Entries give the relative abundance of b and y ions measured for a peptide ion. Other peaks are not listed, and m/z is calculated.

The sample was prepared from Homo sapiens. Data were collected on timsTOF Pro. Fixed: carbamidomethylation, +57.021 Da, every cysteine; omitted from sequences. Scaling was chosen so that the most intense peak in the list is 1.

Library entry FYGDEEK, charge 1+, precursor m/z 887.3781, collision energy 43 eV
405.198,0.659 [y3]
483.187,1.000 [b4]
520.225,0.674 [y4]
577.246,0.837 [y5]
612.230,0.457 [b5]

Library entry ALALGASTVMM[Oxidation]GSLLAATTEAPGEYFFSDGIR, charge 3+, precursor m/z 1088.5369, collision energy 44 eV
256.166,0.695 [b3]
369.250,0.502 [b4]
426.271,0.744 [b5]
460.251,0.330 [y4]
497.308,0.434 [b6]
547.283,0.315 [y5]
584.340,0.128 [b7]
595.777,0.483 [y10^2+]
644.304,0.862 [y11^2+]
679.822,1.000 [y12^2+]
685.388,0.374 [b8]
694.352,0.232 [y6]
784.456,0.217 [b9]
841.420,0.399 [y7]
880.910,0.488 [y16^2+]
916.429,0.463 [y17^2+]
972.971,0.360 [y18^2+]
1004.484,0.365 [y8]
1119.554,0.281 [b12]
1287.600,0.414 [y11]
1319.670,0.232 [b14]
1358.638,0.044 [y12]
1448.181,0.369 [y28^2+]
1574.828,0.276 [b17]

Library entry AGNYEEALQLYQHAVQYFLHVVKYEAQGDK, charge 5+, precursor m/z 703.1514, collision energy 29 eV
637.330,1.000 [y11^2+]
664.257,0.967 [b6]
735.294,0.667 [b7]
848.378,0.602 [b8]
912.968,0.902 [y15^2+]
976.437,0.423 [b9]
1037.526,0.219 [y9]
1066.550,0.732 [y18^2+]

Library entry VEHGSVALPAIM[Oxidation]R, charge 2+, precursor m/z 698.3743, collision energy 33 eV
229.118,1.000 [b2]
366.177,0.266 [b3]
423.199,0.839 [b4]
510.231,0.308 [b5]
603.328,0.350 [y5]
680.336,0.510 [b7]
716.412,0.322 [y6]
787.449,0.371 [y7]
793.420,0.399 [b8]
886.518,0.853 [y8]
1030.571,0.482 [y10]

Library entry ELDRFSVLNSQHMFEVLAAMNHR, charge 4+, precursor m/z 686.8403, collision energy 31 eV
557.261,0.440 [y4]
594.303,0.922 [y10^2+]
628.298,0.422 [y5]
699.336,0.241 [y6]
713.857,0.922 [b12^2+]
812.420,0.819 [y7]
892.920,0.319 [y15^2+]
917.433,1.000 [b15^2+]
966.967,0.388 [b16^2+]
1059.028,0.836 [b18^2+]
1094.546,0.586 [b19^2+]

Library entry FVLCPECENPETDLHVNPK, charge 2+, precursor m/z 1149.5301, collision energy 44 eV
358.208,0.276 [y3]
594.336,1.000 [y5]
1035.427,0.238 [b8]
1149.470,0.105 [b9]
1149.590,0.552 [y10]

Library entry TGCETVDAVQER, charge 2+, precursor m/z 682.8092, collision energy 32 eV
304.162,0.465 [y2]
319.107,0.359 [b3]
432.220,0.456 [y3]
448.150,0.304 [b4]
531.289,1.000 [y4]
549.197,0.701 [b5]
602.326,0.581 [y5]
648.266,0.489 [b6]
717.353,0.539 [y6]
763.293,0.198 [b7]
816.421,0.424 [y7]
834.330,0.465 [b8]
917.469,0.424 [y8]
933.398,0.115 [b9]
1046.511,0.263 [y9]

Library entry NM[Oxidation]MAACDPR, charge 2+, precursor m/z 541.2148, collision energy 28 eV
262.086,0.073 [b2]
272.172,1.000 [y2]
387.199,0.019 [y3]
393.126,0.092 [b3]
464.163,0.038 [b4]
535.200,0.036 [b5]
547.229,0.061 [y4]
618.266,0.064 [y5]
689.304,0.538 [y6]
695.231,0.026 [b6]
810.258,0.041 [b7]
820.344,0.201 [y7]
967.379,0.015 [y8]

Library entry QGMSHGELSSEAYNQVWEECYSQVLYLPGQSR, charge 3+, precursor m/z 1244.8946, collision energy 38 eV
544.284,0.593 [y5]
657.368,0.789 [y6]
820.431,0.585 [y7]
1007.970,0.301 [y16^2+]
1032.584,0.342 [y9]
1160.642,0.073 [y10]
1243.505,1.000 [b21^2+]

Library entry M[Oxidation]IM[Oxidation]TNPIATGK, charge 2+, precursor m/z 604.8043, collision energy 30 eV
261.127,0.556 [b2]
305.182,0.420 [y3]
376.219,0.450 [y4]
408.162,0.503 [b3]
586.356,1.000 [y6]
623.253,0.225 [b5]
700.399,0.325 [y7]
801.446,0.249 [y8]
833.390,0.385 [b7]
904.427,0.539 [b8]
948.482,0.118 [y9]